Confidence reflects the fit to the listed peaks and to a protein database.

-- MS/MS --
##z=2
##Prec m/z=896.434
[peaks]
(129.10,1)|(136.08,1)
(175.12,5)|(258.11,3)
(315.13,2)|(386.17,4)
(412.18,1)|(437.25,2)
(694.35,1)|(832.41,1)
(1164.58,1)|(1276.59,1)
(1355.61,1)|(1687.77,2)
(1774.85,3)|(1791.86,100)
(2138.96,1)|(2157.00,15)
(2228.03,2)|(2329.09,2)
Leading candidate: [Acetyl]-GSQAIEANREGAEVYR
Posterior probability: 0.90
Lower-ranked matches: none found
Modifications: acetylation on the N-terminus; Bond coverage: 6 of 15; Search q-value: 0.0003; Source protein: DUF538 family protein (LOC100822009, I1HD74); Location: 2-17; Taxon: Brachypodium distachyon
Assignments:
175.12: y1
437.25: y3
694.35: y6
1164.58: y10
315.13: b3
386.17: b4
1355.61: b13
1276.59: y11-NH3
1791.86: precursor
136.08: immonium Y

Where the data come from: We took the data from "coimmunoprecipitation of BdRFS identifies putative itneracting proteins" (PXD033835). Organism(s): Brachypodium distachyon. Sample details: material: leaf; health: healthy; extract: co-immunoprecipitation eluate, in-gel trypsin digest. For digestion, trypsin was used. What were the spectra measured on? Q Exactive HF. These are deconvoluted peaks, so an ion of higher charge, the precursor included, can appear at its 1+ m/z.